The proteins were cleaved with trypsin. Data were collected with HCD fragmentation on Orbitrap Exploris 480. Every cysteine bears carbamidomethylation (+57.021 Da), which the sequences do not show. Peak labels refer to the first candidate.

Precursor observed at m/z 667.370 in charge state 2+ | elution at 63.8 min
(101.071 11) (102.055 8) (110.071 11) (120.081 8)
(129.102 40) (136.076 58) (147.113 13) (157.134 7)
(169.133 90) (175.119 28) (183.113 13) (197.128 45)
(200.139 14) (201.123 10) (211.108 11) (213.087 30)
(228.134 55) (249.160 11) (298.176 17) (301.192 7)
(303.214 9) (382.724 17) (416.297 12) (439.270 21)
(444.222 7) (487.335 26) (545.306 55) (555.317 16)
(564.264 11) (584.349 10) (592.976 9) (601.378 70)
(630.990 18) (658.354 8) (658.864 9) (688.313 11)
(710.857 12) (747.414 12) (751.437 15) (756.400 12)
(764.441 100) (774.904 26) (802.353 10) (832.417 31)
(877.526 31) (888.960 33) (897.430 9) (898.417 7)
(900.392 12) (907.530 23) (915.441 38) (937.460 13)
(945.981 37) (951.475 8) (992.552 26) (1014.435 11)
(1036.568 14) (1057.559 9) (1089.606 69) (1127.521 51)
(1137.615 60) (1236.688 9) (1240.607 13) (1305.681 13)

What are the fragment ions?
147.11: y1 +K, 751.44: y6, 907.53: y8 +GV, 1036.57: y9 +E, 1137.62: y10 +T, 1236.69: y11 +V, 197.13: b2 +PV, 298.18: b3 +T, 129.10: y1-H2O, 169.13: a2, 658.86: prec-NH3²⁺, 102.06: imm(E), 136.08: imm(Y)

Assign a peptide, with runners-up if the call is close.
PVTEGVYLNTIK
ID confidence: 99%

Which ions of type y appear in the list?
y1, y6, y8, y9, y10 and y11.

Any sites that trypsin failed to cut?
Missed sites: 0.

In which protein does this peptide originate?
DUF5074 domain-containing protein (EAJ06_12575, A0A4Q5HDN8, Bacteroides intestinalis), residues 396 to 407 (not unique: other genes encoding it, 2).